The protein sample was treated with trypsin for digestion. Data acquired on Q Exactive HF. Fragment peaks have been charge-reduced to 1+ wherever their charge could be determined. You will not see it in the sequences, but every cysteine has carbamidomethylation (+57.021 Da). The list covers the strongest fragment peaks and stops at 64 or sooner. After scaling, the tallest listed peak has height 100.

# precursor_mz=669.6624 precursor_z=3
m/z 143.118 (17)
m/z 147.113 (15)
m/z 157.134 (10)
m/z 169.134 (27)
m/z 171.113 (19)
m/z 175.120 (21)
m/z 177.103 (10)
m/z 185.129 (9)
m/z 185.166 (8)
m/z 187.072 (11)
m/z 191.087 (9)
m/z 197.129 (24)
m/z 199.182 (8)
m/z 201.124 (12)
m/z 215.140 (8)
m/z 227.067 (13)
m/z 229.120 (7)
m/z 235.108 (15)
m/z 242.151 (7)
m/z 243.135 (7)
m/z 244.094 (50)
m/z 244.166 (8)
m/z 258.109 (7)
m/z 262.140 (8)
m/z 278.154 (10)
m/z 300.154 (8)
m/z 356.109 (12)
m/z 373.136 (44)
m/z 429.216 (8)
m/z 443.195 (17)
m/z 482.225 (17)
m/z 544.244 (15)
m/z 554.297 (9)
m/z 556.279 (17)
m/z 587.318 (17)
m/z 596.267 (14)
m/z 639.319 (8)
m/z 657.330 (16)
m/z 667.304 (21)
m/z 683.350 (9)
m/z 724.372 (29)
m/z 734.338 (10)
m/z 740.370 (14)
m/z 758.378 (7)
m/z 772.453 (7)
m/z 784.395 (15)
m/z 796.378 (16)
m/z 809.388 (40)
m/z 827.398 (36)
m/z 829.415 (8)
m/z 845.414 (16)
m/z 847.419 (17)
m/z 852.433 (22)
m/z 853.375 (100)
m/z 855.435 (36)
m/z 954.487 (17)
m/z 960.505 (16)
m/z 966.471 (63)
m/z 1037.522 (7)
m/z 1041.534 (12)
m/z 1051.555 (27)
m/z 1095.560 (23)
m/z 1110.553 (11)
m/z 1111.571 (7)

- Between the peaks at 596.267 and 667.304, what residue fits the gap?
  Delta = 71.037; match: alanine (A) (residue mass 71.037).

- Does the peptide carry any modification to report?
  Negative.

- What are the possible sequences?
  1. TPMVDLTSPVLGEANGYDK: very high, 99%

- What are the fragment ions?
  y1 = 147.113, a2 = 171.113, int(GEA) = 258.109, y2 = 262.140, int(LGE) = 300.154, b4 = 429.216, int(PMVD) = 443.195, y4 = 482.225, b5 = 544.244, int(PMVDL) = 556.279, y5 = 596.267, b6-H2O = 639.319, b6 = 657.330, y6 = 667.304, b7-H2O = 740.370, b7 = 758.378, b8-H2O = 827.398, b8 = 845.414, y8 = 853.375, y9 = 966.471, b10 = 1041.534